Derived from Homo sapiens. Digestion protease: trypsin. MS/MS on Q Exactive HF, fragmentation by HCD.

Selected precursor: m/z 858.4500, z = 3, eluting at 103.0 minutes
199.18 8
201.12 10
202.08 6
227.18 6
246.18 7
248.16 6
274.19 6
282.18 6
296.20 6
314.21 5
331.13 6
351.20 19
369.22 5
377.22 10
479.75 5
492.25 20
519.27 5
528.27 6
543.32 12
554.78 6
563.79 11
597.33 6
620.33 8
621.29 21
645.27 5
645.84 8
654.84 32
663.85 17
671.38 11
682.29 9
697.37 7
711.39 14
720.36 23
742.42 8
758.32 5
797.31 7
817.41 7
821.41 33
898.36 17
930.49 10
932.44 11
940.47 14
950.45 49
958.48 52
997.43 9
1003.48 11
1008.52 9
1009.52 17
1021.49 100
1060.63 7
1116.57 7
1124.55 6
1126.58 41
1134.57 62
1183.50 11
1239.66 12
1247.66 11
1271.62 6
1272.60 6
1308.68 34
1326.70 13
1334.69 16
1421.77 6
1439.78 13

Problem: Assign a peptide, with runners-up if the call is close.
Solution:
#1 KAETIQADTPALSLIAETVEDMVK (confidence 99%)

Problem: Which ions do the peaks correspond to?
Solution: y2 = 246.18 | y3 = 377.22 | y4 = 492.25 | y5 = 621.29 | y6 = 720.36 | y7 = 821.41 | y8 = 950.45 | y9 = 1021.49 | y10 = 1134.57 | y11 = 1247.66 | y12 = 1334.69 | b5 = 543.32 | b6 = 671.38 | b7 = 742.42 | b9 = 958.48 | b9^2 = 479.75 | b10^2 = 528.27 | b11 = 1126.58 | b11^2 = 563.79 | b12 = 1239.66 | b12^2 = 620.33 | b13 = 1326.70 | b13^2 = 663.85 | b14 = 1439.78 | y8-18 = 932.44 | y9-18 = 1003.48 | y10-18 = 1116.57 | b9-18 = 940.47 | b10-18^2 = 519.27 | b11-18^2 = 554.78 | b13-18 = 1308.68 | b13-18^2 = 654.84 | b14-18 = 1421.77 | b14-18^2 = 711.39 | a9 = 930.49 | int(LI-28) = 199.18 | int(LS) = 201.12 | int(LI) = 227.18 | int(PAL) = 282.18 | int(LSL-18) = 296.20 | int(LSL) = 314.21 | int(PALS) = 369.22

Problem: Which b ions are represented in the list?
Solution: b5, b6, b7, b9, b10, b11, b12, b13 and b14.

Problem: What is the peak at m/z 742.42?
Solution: At m/z 742.42: b7, corresponding to the first 7 residues (KAETIQA), charge 1+.

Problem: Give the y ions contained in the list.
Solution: y2, y3, y4, y5, y6, y7, y8, y9, y10, y11 and y12.